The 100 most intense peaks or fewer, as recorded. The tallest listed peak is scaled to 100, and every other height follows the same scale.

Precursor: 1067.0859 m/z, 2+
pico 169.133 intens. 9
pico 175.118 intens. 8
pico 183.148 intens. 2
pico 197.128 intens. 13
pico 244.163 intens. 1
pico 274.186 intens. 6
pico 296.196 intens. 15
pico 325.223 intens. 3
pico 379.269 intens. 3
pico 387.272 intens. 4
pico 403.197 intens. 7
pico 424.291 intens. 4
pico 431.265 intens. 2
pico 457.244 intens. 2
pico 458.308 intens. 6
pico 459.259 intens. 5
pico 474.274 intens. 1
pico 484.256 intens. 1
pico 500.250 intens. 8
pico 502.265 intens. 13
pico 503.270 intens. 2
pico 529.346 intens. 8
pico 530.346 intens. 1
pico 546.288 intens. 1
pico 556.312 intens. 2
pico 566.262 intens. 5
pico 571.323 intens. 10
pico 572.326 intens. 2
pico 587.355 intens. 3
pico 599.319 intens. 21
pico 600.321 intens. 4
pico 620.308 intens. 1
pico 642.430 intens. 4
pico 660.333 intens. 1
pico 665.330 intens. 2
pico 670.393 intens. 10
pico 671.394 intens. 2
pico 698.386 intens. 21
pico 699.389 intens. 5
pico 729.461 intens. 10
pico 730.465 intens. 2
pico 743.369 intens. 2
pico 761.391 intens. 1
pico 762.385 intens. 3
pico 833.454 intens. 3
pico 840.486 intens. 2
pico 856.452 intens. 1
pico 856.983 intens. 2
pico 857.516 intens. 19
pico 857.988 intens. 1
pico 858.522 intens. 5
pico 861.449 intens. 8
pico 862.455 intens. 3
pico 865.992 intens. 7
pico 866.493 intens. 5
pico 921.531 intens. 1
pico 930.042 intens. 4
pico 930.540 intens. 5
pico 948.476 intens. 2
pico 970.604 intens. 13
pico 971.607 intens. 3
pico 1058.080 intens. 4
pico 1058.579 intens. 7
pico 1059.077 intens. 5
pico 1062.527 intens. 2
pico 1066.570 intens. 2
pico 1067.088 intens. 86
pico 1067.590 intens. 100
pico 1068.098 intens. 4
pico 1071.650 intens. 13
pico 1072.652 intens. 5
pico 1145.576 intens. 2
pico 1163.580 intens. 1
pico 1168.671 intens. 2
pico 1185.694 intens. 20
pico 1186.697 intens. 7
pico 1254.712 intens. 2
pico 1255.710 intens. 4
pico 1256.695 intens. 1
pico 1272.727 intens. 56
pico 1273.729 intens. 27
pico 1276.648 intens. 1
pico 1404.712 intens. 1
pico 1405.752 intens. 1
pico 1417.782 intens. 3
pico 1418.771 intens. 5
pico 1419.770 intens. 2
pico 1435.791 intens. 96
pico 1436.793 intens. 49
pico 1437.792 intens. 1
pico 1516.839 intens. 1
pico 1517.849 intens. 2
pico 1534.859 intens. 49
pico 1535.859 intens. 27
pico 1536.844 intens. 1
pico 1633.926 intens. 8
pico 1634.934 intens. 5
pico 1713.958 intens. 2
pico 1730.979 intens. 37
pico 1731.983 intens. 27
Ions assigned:
175.12: y1
274.19: y2
387.27: y3
458.31: y4
529.35: y5
642.43: y6
729.46: y7
857.52: y8
970.60: y9
1071.65: y10
1185.69: y11
1272.73: y12
1435.79: y13
1534.86: y14
1633.93: y15
1730.98: y16
865.99: y16^2
930.04: y17^2
403.20: b3
500.25: b4
599.32: b5
698.39: b6
861.45: b7
948.48: b8
1062.53: b9
1163.58: b10
1276.65: b11
1404.71: b12
840.49: y8-17
1168.67: y11-17
1254.71: y12-18
1255.71: y12-17
1417.78: y13-18
1418.77: y13-17
1516.84: y14-18
1713.96: y16-17
856.98: y16-18^2
921.53: y17-17^2
571.32: a5
670.39: a6
833.45: a7
1058.08: precursor-18^2
1058.58: precursor-17^2
1067.09: precursor^2
169.13: int PV-28
197.13: int PV
296.20: int PVV
325.22: int KPV
424.29: int KPVV
457.24: int NTIQ
459.26: int PVVY
660.33: int PVVYSN
530.35: y5 iso1
572.33: a5 iso1
600.32: b5 iso1
671.39: a6 iso1
699.39: b6 iso1
730.47: y7 iso1
858.52: y8 iso1
862.46: b7 iso1
866.49: y16^2 iso1
930.54: y17^2 iso1
971.61: y9 iso1
1059.08: precursor-17^2 iso1
1067.59: precursor^2 iso1
1068.10: precursor^2 iso2
1072.65: y10 iso1
1186.70: y11 iso1
1273.73: y12 iso1
1419.77: y13-17 iso1
1436.79: y13 iso1
1437.79: y13 iso2
1517.85: y14-18 iso1
1535.86: y14 iso1
1634.93: y15 iso1
1731.98: y16 iso1
Potential peptides:
1. [Gln->pyro-Glu]-QYKPVVYSNTIQSLAAIVR: 99%
Calculated monoisotopic mass: 2132.1630 Da | Share of listed intensity explained: 94% | Protein's organism: Homo sapiens | Observed mass: 2132.157 Da

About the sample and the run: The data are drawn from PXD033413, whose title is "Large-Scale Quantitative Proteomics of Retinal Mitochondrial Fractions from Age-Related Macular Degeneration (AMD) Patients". The sample material stems from Homo sapiens. Sample details: material: retinal pigment epithelium, organelle-enriched fraction; clinical group: no AMD (Minnesota Grading System stage 1). Proteins were digested with trypsin. Mass spectrometer used: Orbitrap Fusion Lumos.